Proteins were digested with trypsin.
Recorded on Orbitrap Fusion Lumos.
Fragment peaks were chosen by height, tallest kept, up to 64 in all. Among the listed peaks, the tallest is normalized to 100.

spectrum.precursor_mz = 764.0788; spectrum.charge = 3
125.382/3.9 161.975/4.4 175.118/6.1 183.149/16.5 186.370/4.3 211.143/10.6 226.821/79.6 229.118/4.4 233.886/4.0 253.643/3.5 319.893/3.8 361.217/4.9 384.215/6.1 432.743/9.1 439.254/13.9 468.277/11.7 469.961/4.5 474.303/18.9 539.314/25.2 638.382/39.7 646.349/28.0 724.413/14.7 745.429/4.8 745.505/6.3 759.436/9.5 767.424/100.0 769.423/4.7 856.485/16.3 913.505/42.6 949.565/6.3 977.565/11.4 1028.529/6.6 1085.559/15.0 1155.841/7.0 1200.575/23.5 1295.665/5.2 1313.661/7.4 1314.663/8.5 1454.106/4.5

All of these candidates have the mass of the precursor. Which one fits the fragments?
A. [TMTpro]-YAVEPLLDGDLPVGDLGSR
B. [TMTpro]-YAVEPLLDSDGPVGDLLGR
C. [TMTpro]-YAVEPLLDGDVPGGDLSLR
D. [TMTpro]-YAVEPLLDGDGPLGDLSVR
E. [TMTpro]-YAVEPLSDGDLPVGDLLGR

Answer: D
Matched b and y ions stand at 11 for A, 9 for B, 11 for C, 16 for D and 7 for E.

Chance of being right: 99%
Assignments:
y1 +R 175.118
y3 +SV 361.217
y4 +L 474.303
y6 +GD 646.349
y7 +L 759.436
y8 +P 856.485
y9 +G 913.505
y10 +D 1028.529
y11 +G 1085.559
y12 +D 1200.575
y13 +L 1313.661
b1 +[TMTpro]-Y 468.277
b2 +A 539.314
b3 +V 638.382
b4 +E 767.424
b6 +PL 977.565
y13-H2O 1295.665
a6 949.565
internal PL-CO 183.149
internal PL 211.143
internal VE 229.118
internal VEPL 439.254
y13 isotope 1314.663